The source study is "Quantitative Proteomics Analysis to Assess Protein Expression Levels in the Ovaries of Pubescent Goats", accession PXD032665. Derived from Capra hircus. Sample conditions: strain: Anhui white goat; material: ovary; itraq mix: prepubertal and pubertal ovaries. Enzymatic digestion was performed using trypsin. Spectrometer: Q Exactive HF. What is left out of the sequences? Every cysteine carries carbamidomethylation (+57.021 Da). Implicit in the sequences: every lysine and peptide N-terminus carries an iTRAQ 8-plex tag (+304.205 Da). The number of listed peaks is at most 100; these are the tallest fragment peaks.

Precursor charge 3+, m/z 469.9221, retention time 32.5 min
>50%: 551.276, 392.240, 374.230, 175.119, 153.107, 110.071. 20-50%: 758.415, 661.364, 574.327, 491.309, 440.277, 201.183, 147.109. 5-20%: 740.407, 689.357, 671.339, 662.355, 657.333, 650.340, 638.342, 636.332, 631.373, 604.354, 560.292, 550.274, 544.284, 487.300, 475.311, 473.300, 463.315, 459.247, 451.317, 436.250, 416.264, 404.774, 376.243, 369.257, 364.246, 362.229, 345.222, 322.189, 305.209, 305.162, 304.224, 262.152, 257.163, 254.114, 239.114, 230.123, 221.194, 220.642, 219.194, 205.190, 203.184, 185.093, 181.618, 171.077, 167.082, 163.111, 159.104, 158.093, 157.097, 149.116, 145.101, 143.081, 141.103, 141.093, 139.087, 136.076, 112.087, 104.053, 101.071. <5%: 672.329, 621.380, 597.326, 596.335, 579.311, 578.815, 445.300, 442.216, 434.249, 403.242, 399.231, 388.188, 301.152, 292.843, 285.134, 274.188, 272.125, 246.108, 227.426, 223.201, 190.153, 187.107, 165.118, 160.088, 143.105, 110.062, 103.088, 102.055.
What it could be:
1. MDVPSSAAAVR (0.99)
Elemental formula: C52[13C]7H102N17[15N]O19S | Theoretical neutral mass: 1406.7495 Da | Precursor error: -3.5 ppm | Share of listed intensity explained: 29% | Bonds covered: 10 of 10 | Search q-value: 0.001 | Precursor neutral mass: 1406.744 Da | Order not shown by the fragments: none
Ion assignments:
imm M 104.053
imm R-NH3 112.087
y1-NH3 158.093
y1 175.119
internal SSA 246.108
internal PSS-H2O 254.114
y2-NH3 257.163
internal PSS 272.125
y2 274.188
internal SAAA 301.152
y3 345.222
y4-NH3 399.231
y4 416.264
b1 436.250
y5 487.300
b2 551.276
y6 574.327
b3 650.340
y7 661.364
y8-H2O 740.407
y8 758.415